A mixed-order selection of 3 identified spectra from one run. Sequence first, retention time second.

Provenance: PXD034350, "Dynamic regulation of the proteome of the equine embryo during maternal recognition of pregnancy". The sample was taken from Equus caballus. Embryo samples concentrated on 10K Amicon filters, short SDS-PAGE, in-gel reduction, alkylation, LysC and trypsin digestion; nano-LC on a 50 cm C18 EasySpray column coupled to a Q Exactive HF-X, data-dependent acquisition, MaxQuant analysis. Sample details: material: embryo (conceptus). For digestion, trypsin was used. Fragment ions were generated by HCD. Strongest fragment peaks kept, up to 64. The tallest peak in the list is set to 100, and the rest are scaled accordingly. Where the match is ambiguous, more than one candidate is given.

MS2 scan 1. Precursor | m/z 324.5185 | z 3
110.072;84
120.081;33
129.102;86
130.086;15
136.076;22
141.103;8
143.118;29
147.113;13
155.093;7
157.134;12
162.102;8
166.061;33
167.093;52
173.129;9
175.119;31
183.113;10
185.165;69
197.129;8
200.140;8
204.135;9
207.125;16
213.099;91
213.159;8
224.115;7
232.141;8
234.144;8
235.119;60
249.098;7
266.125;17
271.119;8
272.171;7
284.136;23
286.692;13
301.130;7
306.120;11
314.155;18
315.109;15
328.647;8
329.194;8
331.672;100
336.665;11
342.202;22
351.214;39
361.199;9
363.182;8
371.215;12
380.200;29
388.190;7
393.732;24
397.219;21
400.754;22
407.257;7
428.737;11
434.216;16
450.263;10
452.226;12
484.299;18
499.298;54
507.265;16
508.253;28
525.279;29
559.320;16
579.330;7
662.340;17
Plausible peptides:
* LVPHQLAH[Carbamidomethyl]: fairly confident, 90%
What each peak is:
- imm(H), 110.07
- a_2, 185.17
- y_1, 213.10
- b_2, 213.16
- y_2-H2O, 266.13
- y_2, 284.14
- y_5^2, 331.67
- y_6^2, 380.20
- y_3, 397.22
- y_4-H2O, 507.27
- y_4-NH3, 508.25
- y_4, 525.28
- y_5, 662.34
tR = 24.3 min

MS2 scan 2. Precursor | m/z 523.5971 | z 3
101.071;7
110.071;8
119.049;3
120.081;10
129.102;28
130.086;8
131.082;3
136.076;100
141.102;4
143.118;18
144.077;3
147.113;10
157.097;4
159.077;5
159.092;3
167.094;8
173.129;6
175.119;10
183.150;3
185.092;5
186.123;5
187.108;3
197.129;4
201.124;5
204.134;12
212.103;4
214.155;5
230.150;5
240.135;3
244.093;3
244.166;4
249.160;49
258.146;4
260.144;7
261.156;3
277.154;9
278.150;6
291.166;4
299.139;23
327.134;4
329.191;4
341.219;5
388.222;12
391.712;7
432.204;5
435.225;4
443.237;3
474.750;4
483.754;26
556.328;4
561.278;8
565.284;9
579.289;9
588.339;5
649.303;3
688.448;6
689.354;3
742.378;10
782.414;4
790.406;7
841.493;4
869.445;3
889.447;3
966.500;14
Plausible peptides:
* YIYYPSH[Carbamidomethyl]SLPSGK: fairly confident, 90%
What each peak is:
- imm(H), 110.07
- y_1-H2O, 129.10
- y_1-NH3, 130.09
- imm(Y), 136.08
- y_1, 147.11
- internal-PS-CO, 157.10
- internal-SL-CO, 173.13
- internal-PS, 185.09
- y_2-H2O, 186.12
- y_2-NH3, 187.11
- internal-SL, 201.12
- y_2, 204.13
- a_2, 249.16
- b_2, 277.15
- y_3, 291.17
- internal-YY-CO, 299.14
- internal-YY, 327.13
- y_4, 388.22
- y_7^2, 391.71
- y_8^2, 435.23
- y_9-H2O^2, 474.75
- y_9^2, 483.75
- y_10^2, 565.28
- internal-PSH[Carbamidomethyl]SL, 579.29
- y_6, 588.34
- y_7, 782.41
- y_8, 869.45
- y_9, 966.50
tR = 29.6 min

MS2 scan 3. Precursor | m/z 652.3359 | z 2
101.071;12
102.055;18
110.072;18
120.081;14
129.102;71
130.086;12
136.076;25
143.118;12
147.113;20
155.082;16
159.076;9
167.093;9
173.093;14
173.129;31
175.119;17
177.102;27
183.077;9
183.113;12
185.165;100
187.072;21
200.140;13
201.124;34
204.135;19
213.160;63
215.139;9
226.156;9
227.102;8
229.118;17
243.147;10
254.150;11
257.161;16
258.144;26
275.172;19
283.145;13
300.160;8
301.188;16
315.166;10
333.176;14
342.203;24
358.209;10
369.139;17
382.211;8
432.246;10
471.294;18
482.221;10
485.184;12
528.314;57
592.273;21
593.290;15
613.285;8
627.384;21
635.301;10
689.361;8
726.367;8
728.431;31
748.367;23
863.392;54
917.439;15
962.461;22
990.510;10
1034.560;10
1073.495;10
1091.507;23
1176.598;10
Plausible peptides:
* IVEVN[Deamidated]GVC[Carbamidomethyl]VEGK: confident, 99%
What each peak is:
- imm(E), 102.06
- y_1-H2O, 129.10
- y_1-NH3, 130.09
- y_1, 147.11
- a_2, 185.17
- y_2, 204.14
- b_2, 213.16
- y_3-H2O, 315.17
- y_3, 333.18
- b_3, 342.20
- y_4, 432.25
- y_5, 592.27
- y_7, 748.37
- y_8, 863.39
- y_9, 962.46
- y_10-H2O, 1073.50
- y_10, 1091.51
tR = 31.3 min